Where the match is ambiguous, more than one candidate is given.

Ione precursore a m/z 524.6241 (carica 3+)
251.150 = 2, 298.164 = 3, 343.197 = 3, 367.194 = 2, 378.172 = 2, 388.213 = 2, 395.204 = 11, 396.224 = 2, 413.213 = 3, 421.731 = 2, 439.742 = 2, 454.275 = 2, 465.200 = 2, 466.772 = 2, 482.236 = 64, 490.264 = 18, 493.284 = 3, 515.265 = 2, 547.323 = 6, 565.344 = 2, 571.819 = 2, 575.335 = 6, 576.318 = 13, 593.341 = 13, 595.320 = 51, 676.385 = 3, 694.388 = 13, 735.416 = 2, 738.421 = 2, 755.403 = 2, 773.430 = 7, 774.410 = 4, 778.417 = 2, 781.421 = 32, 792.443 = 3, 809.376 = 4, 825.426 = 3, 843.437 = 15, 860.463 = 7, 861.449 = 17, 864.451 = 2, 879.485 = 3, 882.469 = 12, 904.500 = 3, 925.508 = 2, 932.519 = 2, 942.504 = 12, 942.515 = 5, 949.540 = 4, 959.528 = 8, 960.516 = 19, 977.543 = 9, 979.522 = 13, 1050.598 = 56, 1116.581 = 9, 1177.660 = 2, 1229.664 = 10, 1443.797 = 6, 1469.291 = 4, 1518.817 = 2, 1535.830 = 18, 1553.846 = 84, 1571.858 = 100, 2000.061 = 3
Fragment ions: 251.150 internal IH, 298.164 y5 2+, 343.197 b2, 395.204 y3, 396.224 b6 2+, 439.742 b7 2+, 482.236 y4, 490.264 y9 2+, 565.344 a4, 575.335 b4-H2O, 576.318 b4-NH3, 593.341 b4, 595.320 y5, 676.385 y6-H2O, 694.388 y6, 773.430 b6-H2O, 774.410 b6-NH3, 781.421 y7, 860.463 b7-H2O, 861.449 b7-NH3, 864.451 y8-H2O, 882.469 y8, 959.528 b8-H2O, 960.516 b8-NH3, 977.543 b8, 979.522 y9, 1116.581 y10, 1177.660 b10, 1229.664 y11, 1443.797 y12, 1571.858 precursor
Peptide call: QK(+86.04)IHPTSVISGYR
P(correct): 90%
Modified residues: hydroxyisobutyrylation on K2
Molecular formula: C70H114N20O21
Monoisotopic mass: 1570.8467 Da
Share of listed intensity explained: 64%
From protein: T-complex protein 1 subunit alpha (Tcp1, P11983)
Location: 110-122
Measured neutral mass: 1570.850 Da
Order not fixed by the main ion series: G11-R13

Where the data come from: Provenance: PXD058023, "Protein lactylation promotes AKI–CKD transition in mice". The sample originates from Mus musculus. Recorded for this sample: material: kidney. Digestion: trypsin. Mass spectrometer used: timsTOF Pro. Note that fragments of known charge are reported as if singly charged.